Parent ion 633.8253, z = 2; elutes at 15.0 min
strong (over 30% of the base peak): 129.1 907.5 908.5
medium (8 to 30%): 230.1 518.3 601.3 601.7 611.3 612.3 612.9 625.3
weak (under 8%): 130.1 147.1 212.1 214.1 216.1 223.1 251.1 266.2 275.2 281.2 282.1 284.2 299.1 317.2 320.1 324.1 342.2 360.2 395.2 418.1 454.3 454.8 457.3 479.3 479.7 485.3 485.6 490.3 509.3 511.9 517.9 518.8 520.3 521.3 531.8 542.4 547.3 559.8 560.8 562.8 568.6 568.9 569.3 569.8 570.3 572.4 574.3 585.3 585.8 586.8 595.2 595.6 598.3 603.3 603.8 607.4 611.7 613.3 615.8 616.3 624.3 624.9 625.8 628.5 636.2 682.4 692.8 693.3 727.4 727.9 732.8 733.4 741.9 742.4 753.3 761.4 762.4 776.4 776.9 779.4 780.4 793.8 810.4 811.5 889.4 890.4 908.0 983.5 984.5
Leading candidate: unidentified
Observed mass: 1265.636 Da

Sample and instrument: Source species: Homo sapiens. Protease used: trypsin. Fragmentation was carried out by HCD, with Orbitrap Fusion Lumos as the instrument. Expect fragment mass errors of up to 0.5 m/z.